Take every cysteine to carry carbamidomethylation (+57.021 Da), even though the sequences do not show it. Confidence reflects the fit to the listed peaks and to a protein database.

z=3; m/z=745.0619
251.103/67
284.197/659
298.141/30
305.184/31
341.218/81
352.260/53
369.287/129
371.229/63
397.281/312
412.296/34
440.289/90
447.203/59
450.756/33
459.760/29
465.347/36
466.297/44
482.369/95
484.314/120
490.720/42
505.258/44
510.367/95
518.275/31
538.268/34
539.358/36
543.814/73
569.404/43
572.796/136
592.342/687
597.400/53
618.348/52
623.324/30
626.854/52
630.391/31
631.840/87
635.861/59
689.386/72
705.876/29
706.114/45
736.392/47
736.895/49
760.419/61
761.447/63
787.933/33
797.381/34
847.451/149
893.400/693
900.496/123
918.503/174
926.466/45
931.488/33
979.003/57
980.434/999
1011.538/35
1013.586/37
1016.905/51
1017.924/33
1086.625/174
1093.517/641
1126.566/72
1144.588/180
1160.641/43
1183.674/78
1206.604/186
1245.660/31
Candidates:
  GVALVVGSTGFTPEASAALAESAK 0.99
Mods: none | Chemical formula: C98H161N25O34 | Monoisotopic mass: 2232.1638 Da | Matched intensity: 17% | Backbone bonds with an ion: 12 of 23 | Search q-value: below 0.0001 | Protein: 4-hydroxy-tetrahydrodipicolinate reductase (dapB, Q1CZV9) | Position in protein: 94-117 | Taxon: Myxococcus xanthus | Order taken from the database: G1-L4, G7-F11, P13-E14, A20-E21, S22-K24
What each peak is:
305.184,y3
341.218,b4
412.296,a5
440.289,b5
505.258,y5
539.358,b6
572.796,y12(2+)
618.348,y6
623.324,y13(2+)
689.386,y7
760.419,y8
847.451,y9
900.496,y10-18
918.503,y10
1126.566,y12-18
1144.588,y12

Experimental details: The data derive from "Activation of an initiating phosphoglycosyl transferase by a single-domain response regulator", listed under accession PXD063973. Species sampled: Myxococcus xanthus DK 1622. The sample: strain: DK1622 background; material: cells. Digestion: trypsin. The fragmentation method was HCD, and the measurements were made on Orbitrap Exploris 480.